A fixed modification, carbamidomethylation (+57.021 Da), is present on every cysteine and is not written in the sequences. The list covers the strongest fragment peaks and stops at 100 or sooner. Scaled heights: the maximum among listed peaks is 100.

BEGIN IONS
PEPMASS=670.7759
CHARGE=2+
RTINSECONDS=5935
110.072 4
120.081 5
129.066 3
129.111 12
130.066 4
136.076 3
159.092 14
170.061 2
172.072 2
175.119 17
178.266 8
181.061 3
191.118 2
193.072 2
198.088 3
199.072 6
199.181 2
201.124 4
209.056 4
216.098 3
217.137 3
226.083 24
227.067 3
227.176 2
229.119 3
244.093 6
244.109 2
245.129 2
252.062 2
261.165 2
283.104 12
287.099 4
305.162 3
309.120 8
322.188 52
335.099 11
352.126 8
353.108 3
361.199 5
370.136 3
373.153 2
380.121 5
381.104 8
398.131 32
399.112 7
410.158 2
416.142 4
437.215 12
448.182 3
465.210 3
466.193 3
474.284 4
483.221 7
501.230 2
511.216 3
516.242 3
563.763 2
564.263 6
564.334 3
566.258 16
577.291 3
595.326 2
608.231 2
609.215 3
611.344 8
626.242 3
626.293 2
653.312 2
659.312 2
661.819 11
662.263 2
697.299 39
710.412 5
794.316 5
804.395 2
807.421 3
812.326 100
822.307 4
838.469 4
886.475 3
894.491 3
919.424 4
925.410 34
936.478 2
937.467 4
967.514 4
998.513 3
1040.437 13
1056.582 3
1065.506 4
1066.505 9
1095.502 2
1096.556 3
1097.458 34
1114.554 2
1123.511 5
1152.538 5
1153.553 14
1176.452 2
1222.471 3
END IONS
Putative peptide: ENGDIDMEDFR
ID confidence: firm
Mods: none | Monoisotopic mass: 1339.5350 Da | Matched intensity: 59% | Source protein: Glycine dehydrogenase (decarboxylating) (gcvP, Q2K813) | Species: Rhizobium etli | Residues the ladder does not order: E1-N2
Peak assignments:
120.081 F immonium
172.072 int. NG
175.119 y1
201.124 int. DI-CO
216.098 a2
226.083 b2-H2O
227.067 b2-NH3
229.119 int. DI
244.093 b2
283.104 b3-H2O
287.099 int. NGD
305.162 y2-NH3
322.188 y2
398.131 b4-H2O
399.112 b4-NH3
416.142 b4
437.215 y3
511.216 b5-H2O
566.258 y4
626.242 b6-H2O
662.263 precursor-NH3 2+
697.299 y5
794.316 y6-H2O
812.326 y6
925.410 y7
1040.437 y8
1097.458 y9

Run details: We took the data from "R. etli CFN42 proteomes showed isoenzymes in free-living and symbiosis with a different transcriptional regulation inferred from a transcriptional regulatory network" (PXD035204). Species of origin: Rhizobium etli CFN 42. Experimental condition: strain: CFN42; material: free-living cells; setting: free-living culture; time: 6 h growth; medium: minimal medium with ammonium chloride and succinate. Digestion of the proteins employed trypsin. Instrument used: LTQ. Fragmentation used: HCD.